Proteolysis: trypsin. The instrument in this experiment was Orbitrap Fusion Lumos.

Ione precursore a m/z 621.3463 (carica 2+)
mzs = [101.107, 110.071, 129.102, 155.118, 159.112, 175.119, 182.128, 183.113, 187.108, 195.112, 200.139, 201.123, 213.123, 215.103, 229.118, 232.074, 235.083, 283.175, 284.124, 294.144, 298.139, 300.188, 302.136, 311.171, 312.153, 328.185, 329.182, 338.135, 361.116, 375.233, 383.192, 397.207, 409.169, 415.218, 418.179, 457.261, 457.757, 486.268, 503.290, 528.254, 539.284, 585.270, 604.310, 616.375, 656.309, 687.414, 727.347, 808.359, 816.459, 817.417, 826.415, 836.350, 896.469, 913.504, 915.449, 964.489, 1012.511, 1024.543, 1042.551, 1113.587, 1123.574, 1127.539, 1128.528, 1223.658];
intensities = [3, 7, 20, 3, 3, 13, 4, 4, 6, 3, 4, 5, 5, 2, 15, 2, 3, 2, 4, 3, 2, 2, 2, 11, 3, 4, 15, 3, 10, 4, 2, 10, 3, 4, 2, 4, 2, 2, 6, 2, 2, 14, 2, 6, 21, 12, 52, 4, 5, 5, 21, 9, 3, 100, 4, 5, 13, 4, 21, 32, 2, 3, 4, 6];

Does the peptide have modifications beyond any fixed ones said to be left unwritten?
No.

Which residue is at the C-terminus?
R, arginine.

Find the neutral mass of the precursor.
1240.678 Da, the result of (m/z minus 1.00728) times 2.

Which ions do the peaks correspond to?
y1 +R = 175.119 | y3 +SL = 375.233 | y4 +Q = 503.290 | y5 +L = 616.375 | y6 +A = 687.414 | y7 +E = 816.459 | y8 +P = 913.504 | y8++ = 457.261 | y9 +E = 1042.551 | y10 +A = 1113.587 | b2 +KA = 200.139 | b3 +E = 329.182 | y4-NH3 = 486.268 | y8-NH3 = 896.469 | y9-H2O = 1024.543 | b2-H2O = 182.128 | b2-NH3 = 183.113 | b3-H2O = 311.171 | b3-NH3 = 312.153 | a1 = 101.107 | int(SL) = 201.123 | int(AEP) = 298.139 | int(PEALQ) = 539.284

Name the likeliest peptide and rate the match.
KAEPEALQSLR (confidence 0.99)

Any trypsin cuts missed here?
The count is 1, after K1.

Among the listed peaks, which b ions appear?
b2 and b3.

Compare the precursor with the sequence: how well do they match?
Theoretical m/z 621.3461; mass error +0.4 ppm.